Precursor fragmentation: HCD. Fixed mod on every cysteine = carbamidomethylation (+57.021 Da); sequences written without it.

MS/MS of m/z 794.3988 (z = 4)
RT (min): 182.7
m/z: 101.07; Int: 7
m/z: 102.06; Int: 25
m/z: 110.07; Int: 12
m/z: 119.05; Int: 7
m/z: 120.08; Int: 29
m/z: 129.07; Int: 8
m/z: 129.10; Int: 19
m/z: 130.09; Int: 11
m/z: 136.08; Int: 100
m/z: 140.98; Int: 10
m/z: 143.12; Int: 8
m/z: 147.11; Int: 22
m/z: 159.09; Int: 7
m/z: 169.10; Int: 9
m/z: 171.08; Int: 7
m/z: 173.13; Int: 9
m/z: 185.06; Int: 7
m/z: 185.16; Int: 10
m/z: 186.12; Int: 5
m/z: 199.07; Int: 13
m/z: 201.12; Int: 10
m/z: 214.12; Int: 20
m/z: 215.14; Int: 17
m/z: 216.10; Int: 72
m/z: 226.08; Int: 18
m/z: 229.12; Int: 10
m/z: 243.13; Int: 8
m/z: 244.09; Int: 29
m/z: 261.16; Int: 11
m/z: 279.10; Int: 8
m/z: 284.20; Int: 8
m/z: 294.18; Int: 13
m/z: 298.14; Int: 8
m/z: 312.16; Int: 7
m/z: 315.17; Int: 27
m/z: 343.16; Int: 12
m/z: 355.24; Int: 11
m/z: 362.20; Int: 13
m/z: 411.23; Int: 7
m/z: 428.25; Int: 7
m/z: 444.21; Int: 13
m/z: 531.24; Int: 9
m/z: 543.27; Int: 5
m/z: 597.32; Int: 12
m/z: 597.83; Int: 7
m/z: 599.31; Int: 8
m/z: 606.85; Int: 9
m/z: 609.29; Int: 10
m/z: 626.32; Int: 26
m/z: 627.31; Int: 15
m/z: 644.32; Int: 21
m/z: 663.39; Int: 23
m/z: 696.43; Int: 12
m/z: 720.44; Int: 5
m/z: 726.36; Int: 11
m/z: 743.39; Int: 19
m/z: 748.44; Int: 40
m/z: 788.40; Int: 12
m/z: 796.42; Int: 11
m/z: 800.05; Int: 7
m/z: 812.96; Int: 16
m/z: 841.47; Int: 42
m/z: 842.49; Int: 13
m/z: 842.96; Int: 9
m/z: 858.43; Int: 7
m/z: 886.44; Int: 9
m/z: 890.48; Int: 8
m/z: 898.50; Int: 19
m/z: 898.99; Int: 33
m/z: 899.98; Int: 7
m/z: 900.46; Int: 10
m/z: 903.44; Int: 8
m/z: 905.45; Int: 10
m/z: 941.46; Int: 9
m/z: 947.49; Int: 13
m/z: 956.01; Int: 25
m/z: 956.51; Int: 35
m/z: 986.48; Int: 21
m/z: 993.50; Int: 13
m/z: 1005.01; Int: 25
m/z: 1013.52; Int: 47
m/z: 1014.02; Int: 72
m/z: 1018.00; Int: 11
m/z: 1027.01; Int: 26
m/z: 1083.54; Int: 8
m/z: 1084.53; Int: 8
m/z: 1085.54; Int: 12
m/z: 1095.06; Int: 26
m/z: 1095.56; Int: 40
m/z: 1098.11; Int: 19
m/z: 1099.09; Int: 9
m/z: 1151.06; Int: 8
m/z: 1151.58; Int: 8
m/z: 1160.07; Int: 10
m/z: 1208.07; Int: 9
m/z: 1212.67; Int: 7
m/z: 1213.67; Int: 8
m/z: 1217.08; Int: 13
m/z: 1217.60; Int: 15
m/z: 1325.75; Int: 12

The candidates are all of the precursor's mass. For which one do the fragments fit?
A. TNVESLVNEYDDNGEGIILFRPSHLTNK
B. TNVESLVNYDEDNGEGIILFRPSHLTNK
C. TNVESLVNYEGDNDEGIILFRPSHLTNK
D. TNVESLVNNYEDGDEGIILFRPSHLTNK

A, that is, TNVESLVNEYDDNGEGIILFRPSHLTNK.

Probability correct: 99%
Fragment ions: 147.11 = y1+ | 261.16 = y2+ | 362.20 = y3+ | 796.42 = y7+ | 1212.67 = y10+ | 606.85 = y10++ | 663.39 = y11++ | 748.44 = y13++ | 812.96 = y14++ | 841.47 = y15++ | 898.50 = y16++ | 956.01 = y17++ | 1013.52 = y18++ | 1095.06 = y19++ | 216.10 = b2+ | 315.17 = b3+ | 444.21 = b4+ | 531.24 = b5+ | 644.32 = b6+ | 743.39 = b7+ | 986.48 = b9+ | 129.10 = y1-H2O+ | 130.09 = y1-NH3+ | 947.49 = y17-NH3++ | 1005.01 = y18-NH3++ | 1151.06 = y20-NH3++ | 1208.07 = y21-NH3++ | 199.07 = b2-NH3+ | 298.14 = b3-NH3+ | 626.32 = b6-H2O+ | 726.36 = b7-NH3+ | 173.13 = int(SL-CO) | 186.12 = int(NV-CO) | 201.12 = int(SL) | 214.12 = int(NV) | 215.14 = int(LT) | 226.08 = int(NE-H2O) | 229.12 = int(VE) | 244.09 = int(NE) | 279.10 = int(YD) | 284.20 = int(GII) | 343.16 = int(NVE) | 102.06 = imm(E) | 110.07 = imm(H) | 120.08 = imm(F) | 136.08 = imm(Y) | 898.99 = y16++ 13C | 956.51 = y17++ 13C | 1014.02 = y18++ 13C | 1095.56 = y19++ 13C | 1213.67 = y10+ 13C